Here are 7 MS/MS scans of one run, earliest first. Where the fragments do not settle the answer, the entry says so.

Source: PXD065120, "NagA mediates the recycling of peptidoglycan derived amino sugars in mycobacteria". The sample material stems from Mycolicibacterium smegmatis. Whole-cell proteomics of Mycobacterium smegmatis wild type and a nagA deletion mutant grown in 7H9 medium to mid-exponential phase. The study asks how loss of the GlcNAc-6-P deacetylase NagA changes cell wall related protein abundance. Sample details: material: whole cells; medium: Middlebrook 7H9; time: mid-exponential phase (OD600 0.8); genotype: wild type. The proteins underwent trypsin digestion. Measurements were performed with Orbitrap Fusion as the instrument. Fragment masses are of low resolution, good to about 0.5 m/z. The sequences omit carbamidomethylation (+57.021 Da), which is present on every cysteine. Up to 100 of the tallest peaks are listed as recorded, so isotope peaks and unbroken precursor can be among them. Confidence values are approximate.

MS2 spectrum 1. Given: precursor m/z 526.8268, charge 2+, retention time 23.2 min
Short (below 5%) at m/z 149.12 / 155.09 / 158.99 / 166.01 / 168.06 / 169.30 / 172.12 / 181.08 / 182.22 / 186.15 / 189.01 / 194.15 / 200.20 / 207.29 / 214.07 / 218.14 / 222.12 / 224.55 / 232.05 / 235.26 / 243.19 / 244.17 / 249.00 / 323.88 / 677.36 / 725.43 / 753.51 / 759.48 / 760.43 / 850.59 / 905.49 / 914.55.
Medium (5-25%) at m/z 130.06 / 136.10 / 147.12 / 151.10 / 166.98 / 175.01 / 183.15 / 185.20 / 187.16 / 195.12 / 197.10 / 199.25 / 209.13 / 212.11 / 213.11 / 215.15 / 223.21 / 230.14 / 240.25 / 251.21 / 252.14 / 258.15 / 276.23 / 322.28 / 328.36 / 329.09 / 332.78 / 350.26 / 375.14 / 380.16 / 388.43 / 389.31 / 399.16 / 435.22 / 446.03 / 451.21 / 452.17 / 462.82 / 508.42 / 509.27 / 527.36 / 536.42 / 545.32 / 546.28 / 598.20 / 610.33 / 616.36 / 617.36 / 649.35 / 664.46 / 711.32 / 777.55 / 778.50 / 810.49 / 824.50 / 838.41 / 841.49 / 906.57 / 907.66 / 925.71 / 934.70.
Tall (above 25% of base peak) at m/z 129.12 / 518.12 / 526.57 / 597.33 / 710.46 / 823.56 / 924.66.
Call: KTIIAHLEK, 0.99
Modified residues: none
Calculated mass: 1051.6390 Da
Precursor error: +0.1 ppm
Matched intensity: 47%
Backbone bonds with an ion: 7 of 8
Stretches of unproven order: A5-H6
Interpreted peaks: 147.12 (y1), 276.23 (y2), 389.31 (y3), 597.33 (y5), 710.46 (y6), 823.56 (y7), 924.66 (y8), 462.82 (y8^2), 230.14 (b2), 664.46 (b6), 332.78 (b6^2), 777.55 (b7), 906.57 (b8), 129.12 (y1-H2O), 258.15 (y2-H2O), 212.11 (b2-H2O), 213.11 (b2-NH3), 759.48 (b7-H2O), 518.12 (precursor-H2O^2), 598.20 (y5 13C), 711.32 (y6 13C), 824.50 (y7 13C), 907.66 (b8 13C), 925.71 (y8 13C)

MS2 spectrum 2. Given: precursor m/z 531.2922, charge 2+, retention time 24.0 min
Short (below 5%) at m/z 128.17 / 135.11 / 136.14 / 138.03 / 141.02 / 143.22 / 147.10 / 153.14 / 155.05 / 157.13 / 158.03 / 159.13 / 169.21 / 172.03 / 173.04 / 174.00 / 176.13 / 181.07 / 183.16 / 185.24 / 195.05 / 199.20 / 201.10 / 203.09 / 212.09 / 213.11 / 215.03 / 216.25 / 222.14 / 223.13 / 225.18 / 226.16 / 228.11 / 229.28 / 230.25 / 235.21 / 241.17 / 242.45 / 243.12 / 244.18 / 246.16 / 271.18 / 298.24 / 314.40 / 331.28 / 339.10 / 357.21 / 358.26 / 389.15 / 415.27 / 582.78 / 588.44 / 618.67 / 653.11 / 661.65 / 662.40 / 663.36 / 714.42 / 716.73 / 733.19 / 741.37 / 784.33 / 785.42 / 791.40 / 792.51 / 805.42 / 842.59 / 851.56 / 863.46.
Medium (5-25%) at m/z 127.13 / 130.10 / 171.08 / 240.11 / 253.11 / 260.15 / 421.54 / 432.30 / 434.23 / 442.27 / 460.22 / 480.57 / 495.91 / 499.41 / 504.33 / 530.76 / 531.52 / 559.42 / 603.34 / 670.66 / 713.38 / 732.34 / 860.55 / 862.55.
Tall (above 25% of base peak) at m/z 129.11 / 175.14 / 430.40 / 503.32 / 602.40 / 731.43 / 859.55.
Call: AMKEVAGSLR, 0.99
Modified residues: none
Calculated mass: 1060.5699 Da
Precursor error: -0.1 ppm
Matched intensity: 52%
Backbone bonds with an ion: 6 of 9
Stretches of unproven order: G7-R10
Interpreted peaks: 432.30 (y4), 503.32 (y5), 602.40 (y6), 731.43 (y7), 859.55 (y8), 430.40 (y8^2), 495.91 (y9^2), 203.09 (b2), 331.28 (b3), 460.22 (b4), 559.42 (b5), 415.27 (y4-NH3), 713.38 (y7-H2O), 842.59 (y8-NH3), 442.27 (b4-H2O), 175.14 (y1 or a2), 504.33 (y5 13C), 603.34 (y6 13C), 732.34 (y7 13C), 860.55 (y8 13C)

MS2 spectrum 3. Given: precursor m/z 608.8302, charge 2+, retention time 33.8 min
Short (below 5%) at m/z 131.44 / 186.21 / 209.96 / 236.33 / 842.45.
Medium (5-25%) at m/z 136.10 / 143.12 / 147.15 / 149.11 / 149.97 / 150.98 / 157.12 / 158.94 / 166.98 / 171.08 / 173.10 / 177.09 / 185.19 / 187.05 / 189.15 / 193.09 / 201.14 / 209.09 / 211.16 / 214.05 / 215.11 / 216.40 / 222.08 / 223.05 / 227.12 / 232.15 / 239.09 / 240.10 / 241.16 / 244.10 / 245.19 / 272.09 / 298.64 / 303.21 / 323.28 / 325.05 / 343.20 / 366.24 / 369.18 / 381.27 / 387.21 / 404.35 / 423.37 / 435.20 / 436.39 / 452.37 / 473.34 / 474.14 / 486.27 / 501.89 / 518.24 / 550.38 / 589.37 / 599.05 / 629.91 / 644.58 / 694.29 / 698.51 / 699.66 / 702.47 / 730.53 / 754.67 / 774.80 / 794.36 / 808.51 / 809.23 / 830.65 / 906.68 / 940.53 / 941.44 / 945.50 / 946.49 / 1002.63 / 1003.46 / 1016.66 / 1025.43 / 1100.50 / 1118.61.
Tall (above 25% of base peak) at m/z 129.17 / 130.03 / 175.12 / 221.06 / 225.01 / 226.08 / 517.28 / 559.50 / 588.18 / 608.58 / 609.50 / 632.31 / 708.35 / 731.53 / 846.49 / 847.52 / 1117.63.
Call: SLADKDIALDR, 0.90
Modified residues: none
Calculated mass: 1215.6459 Da
Precursor error: -0.1 ppm
Matched intensity: 14%
Backbone bonds with an ion: 6 of 10
Stretches of unproven order: S1-L2, D6-I7, A8-D10
Interpreted peaks: 175.12 (y1), 474.14 (y4), 702.47 (y6), 830.65 (y7), 945.50 (y8), 473.34 (y8^2), 1016.66 (y9), 201.14 (b2), 272.09 (b3), 387.21 (b4), 157.12 (y1-H2O), 369.18 (b4-H2O), 1025.43 (b10-NH3), 173.10 (a2), 244.10 (a3), 946.49 (y8 13C)

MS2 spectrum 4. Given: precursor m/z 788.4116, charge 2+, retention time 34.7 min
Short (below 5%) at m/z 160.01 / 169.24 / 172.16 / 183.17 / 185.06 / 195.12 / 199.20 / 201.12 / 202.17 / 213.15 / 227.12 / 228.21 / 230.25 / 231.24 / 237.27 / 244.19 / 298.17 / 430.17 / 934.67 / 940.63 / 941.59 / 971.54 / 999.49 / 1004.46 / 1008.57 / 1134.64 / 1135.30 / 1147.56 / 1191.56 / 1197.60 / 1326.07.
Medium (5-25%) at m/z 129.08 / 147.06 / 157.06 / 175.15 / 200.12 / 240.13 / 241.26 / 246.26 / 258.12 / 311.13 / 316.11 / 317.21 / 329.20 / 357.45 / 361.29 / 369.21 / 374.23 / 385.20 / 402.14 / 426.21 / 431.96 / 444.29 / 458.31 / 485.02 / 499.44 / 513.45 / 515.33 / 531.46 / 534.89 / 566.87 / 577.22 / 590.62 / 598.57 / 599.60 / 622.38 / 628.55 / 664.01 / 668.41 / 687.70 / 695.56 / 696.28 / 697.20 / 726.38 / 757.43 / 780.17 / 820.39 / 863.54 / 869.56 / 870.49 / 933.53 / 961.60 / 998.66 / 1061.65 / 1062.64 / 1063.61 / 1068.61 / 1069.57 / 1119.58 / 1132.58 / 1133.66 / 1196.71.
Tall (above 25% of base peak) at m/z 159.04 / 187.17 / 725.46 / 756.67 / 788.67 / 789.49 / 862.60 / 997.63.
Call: SVEQAGALKDM[+15.9949]LAAR, 0.99
Modified residues: oxidation on M11
Calculated mass: 1574.8086 Da
Precursor error: +0.0 ppm
Matched intensity: 23%
Backbone bonds with an ion: 10 of 14
Stretches of unproven order: S1-V2, G6-A7, K9-D10, M11-L12
Interpreted peaks: 175.15 (y1), 246.26 (y2), 317.21 (y3), 577.22 (y5), 820.39 (y7), 933.53 (y8), 1061.65 (y10), 531.46 (y10^2), 1132.58 (y11), 566.87 (y11^2), 695.56 (y13^2), 187.17 (b2), 316.11 (b3), 444.29 (b4), 515.33 (b5), 157.06 (y1-H2O), 169.24 (b2-H2O), 298.17 (b3-H2O), 426.21 (b4-H2O), 159.04 (a2), 971.54 (a10), 934.67 (y8 13C), 1133.66 (y11 13C)

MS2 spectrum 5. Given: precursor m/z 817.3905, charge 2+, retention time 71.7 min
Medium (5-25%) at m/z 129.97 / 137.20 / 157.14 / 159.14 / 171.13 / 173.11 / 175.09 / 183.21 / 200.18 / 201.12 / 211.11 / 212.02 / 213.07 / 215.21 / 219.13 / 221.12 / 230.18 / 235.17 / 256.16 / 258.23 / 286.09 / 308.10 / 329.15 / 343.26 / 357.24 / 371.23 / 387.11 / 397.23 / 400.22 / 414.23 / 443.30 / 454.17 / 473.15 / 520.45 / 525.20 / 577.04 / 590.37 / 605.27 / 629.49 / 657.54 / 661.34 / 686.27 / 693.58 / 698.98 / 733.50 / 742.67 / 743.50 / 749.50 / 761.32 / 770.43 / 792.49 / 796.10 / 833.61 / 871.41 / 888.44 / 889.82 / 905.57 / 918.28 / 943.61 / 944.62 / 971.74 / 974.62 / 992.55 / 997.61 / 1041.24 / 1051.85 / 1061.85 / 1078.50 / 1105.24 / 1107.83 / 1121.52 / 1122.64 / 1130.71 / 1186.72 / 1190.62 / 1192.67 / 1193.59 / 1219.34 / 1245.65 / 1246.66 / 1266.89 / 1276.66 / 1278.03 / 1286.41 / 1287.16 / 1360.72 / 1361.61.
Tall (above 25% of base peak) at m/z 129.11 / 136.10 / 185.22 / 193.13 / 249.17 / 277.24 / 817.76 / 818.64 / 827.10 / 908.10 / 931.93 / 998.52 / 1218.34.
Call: ALADAAETVMADGVGDK, 0.90
Modified residues: none
Calculated mass: 1632.7665 Da
Precursor error: -0.0 ppm
Matched intensity: 13%
Backbone bonds with an ion: 9 of 16
Stretches of unproven order: A1-L2, T8-V9, D12-K17
Interpreted peaks: 590.37 (y6), 661.34 (y7), 792.49 (y8), 992.55 (y10), 1121.52 (y11), 1192.67 (y12), 185.22 (b2), 256.16 (b3), 371.23 (b4), 129.11 (y1-H2O), 400.22 (y4-H2O), 157.14 (a2), 343.26 (a4), 414.23 (a5), 1193.59 (y12 13C)

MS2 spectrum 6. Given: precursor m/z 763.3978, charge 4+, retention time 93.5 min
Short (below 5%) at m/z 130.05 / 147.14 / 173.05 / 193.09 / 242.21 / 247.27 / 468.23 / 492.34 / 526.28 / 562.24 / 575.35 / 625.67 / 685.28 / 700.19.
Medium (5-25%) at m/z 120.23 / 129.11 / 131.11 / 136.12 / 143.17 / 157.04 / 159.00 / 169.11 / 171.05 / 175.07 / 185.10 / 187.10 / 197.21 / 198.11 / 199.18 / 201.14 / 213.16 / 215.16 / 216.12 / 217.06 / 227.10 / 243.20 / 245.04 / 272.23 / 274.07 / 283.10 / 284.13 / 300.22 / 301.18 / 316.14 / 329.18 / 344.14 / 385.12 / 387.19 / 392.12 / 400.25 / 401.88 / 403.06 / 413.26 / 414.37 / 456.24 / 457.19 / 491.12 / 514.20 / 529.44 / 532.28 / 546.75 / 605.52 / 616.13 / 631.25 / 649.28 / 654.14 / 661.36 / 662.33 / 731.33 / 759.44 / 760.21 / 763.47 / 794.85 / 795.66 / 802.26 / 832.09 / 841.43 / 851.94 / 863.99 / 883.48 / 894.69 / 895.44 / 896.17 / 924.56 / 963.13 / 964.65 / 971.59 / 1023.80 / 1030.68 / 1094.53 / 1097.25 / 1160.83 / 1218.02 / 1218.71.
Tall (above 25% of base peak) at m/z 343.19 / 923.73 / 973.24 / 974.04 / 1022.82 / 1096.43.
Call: ASGLESADEFVVGSLAGPRPVVLHGFDPAR, 0.99
Modified residues: none
Calculated mass: 3049.5621 Da
Precursor error: -0.0 ppm
Matched intensity: 47%
Backbone bonds with an ion: 15 of 29
Stretches of unproven order: A1-S2, E5-A7, G13-S14, A16-L23, G25-D27, P28-A29
Interpreted peaks: 175.07 (y1), 343.19 (y3), 662.33 (y6), 400.25 (y7^2), 794.85 (y15^2), 851.94 (y16^2), 923.73 (y18^2), 973.24 (y19^2), 649.28 (y19^3), 1022.82 (y20^2), 1096.43 (y21^2), 1160.83 (y22^2), 1218.02 (y23^2), 159.00 (b2), 216.12 (b3), 329.18 (b4), 731.33 (b8), 157.04 (y1-H2O), 198.11 (b3-H2O), 131.11 (a2), 301.18 (a4), 616.13 (b7 or y18^3)

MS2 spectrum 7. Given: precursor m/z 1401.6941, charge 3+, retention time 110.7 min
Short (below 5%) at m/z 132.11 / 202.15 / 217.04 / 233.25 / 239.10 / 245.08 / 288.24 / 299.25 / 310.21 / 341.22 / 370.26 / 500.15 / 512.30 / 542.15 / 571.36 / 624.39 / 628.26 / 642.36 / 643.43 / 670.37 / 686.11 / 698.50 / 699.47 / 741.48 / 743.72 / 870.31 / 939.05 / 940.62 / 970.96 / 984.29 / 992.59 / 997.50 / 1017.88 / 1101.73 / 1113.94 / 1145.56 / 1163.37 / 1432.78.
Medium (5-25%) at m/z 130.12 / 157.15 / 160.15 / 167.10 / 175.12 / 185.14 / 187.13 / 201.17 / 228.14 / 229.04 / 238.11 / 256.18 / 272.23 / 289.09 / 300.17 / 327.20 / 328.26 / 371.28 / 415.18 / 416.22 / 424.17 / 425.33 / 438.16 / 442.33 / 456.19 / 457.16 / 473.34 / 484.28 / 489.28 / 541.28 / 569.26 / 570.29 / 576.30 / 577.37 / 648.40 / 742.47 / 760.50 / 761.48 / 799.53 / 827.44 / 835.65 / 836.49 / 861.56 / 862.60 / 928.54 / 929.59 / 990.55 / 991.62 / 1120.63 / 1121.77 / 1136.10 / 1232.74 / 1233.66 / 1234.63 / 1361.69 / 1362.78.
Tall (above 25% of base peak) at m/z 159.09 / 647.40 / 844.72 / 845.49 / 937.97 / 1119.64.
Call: FPRDAAPDDLVVHQQDIQAVLNALWSAGAEGIQMQDQR, 0.45
Interpreted peaks: 175.12 (y1), 1232.74 (y11), 937.97 (y17^2), 245.08 (b2), 201.17 (b3^2), 870.31 (b8), 991.62 (b27^3), 157.15 (y1-H2O), 569.26 (b5-H2O), 217.04 (a2), 159.09 (imm(W)), 1233.66 (y11 13C)